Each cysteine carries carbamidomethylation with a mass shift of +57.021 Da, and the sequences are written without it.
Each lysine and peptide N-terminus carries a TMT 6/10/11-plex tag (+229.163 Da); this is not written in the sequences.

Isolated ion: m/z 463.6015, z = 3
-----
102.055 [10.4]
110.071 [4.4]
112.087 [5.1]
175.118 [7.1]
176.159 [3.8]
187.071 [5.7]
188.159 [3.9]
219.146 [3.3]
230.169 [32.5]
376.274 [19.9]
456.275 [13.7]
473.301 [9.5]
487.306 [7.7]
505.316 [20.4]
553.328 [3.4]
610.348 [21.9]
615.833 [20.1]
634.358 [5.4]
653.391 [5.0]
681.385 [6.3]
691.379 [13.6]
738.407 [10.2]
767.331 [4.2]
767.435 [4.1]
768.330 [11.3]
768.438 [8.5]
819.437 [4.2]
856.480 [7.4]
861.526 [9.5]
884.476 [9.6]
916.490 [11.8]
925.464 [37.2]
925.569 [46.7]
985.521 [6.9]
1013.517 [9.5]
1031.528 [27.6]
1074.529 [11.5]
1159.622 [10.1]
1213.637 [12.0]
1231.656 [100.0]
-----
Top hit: SRPGAGEEK
Confidence in the match: 0.99
Mods: only the fixed ones
Elemental formula: C53[13C]8H103N15[15N]2O19
From protein: Spectrin beta chain (NEMVEDRAFT_v1g165235, A7S1C0)
Location: 2141-2149
Neutral mass: 1387.783 Da
Specificity: one end was not made by the enzyme
Fragment assignments: imm E = 102.055, imm R-NH3 = 112.087, intact tag = 230.169, y1 = 376.274, b2-NH3 = 456.275, b2 = 473.301, y2-H2O = 487.306, y2 = 505.316, b3-NH3 = 553.328, b4-NH3 = 610.348, y3 = 634.358, b5-NH3 = 681.385, y4 = 691.379, b6-NH3 = 738.407, y6 = 819.437, a7 = 856.480, b7 = 884.476, y7 = 916.490, a8 = 985.521, b8 = 1013.517

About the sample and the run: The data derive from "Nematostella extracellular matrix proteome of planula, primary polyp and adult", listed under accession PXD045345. In terms of species, the sample is from Nematostella vectensis. The sample: material: decellularized mesoglea (extracellular matrix). The protease here was trypsin. MS used: Q Exactive.